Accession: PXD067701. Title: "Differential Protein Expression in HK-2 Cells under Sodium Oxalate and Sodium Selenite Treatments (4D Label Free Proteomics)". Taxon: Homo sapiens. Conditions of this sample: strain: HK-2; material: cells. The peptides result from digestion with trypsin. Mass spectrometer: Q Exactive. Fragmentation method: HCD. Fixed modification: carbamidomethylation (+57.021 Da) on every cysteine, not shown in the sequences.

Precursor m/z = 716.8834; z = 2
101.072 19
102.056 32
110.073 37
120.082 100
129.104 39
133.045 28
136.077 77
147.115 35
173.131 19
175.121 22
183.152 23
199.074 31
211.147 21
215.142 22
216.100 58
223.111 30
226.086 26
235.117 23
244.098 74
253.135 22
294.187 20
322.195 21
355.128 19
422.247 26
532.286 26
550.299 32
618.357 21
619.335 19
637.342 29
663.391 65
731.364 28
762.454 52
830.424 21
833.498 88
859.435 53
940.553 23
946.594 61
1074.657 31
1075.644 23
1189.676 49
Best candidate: NEDGALAVLQQFK, probability 99%
Modifications: none | Theoretical neutral mass: 1431.7358 Da | Precursor error: +11.5 ppm | Protein match: Heterogeneous nuclear ribonucleoprotein Q (SYNCRIP, O60506) | Residues: 69-81 | Organism: Homo sapiens | Measured neutral mass: 1431.752 Da | Specificity: one end was not made by the enzyme | Residues the ladder does not order: N1-E2, G4-A5
Ion assignments: y1 (147.115) | y2 (294.187) | y3 (422.247) | y4 (550.299) | y5 (663.391) | y6 (762.454) | y7 (833.498) | y8 (946.594) | y10 (1074.657) | y11 (1189.676) | b2 (244.098) | y1-18 (129.104) | b2-18 (226.086) | a2 (216.100) | imm. Q (101.072) | imm. E (102.056) | imm. F (120.082)